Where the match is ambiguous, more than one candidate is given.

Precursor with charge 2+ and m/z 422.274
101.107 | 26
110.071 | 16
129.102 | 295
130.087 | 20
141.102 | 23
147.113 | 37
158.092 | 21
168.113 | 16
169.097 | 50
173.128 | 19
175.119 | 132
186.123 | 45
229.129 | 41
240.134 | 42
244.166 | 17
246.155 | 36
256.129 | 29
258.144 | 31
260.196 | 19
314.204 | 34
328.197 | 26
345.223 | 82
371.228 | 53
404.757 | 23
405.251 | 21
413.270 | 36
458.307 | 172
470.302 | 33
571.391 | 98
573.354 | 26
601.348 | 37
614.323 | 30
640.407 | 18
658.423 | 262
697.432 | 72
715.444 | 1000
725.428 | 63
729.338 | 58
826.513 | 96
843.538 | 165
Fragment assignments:
| m/z | ion |
|---|---|
| 175.119 | y1+ +R |
| 246.155 | y2+ +A |
| 345.223 | y3+ +V |
| 458.307 | y4+ +L |
| 571.391 | y5+ +L |
| 658.423 | y6+ +S |
| 715.444 | y7+ +G |
| 186.123 | b2+ +KG |
| 158.092 | y1-NH3+ |
| 229.129 | y2-NH3+ |
| 328.197 | y3-NH3+ |
| 640.407 | y6-H2O+ |
| 697.432 | y7-H2O+ |
| 168.113 | b2-H2O+ |
| 169.097 | b2-NH3+ |
| 256.129 | b3-NH3+ |
| 101.107 | a1+ |
| 413.270 | parent-H2O++ |
| 843.538 | parent+ |
| 240.134 | internal GSL-H2O |
| 258.144 | internal GSL |
| 314.204 | internal SLL |
| 371.228 | internal GSLL |
Top hit: KGSLLVAR (99%)
PTMs: none
Monoisotopic mass: 842.5338 Da
Backbone bonds with an ion: 7 of 7
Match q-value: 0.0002

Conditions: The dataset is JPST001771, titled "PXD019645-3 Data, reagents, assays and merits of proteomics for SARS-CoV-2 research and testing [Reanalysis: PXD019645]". Protease for the digest: trypsin. Spectra were acquired on Orbitrap Fusion Lumos.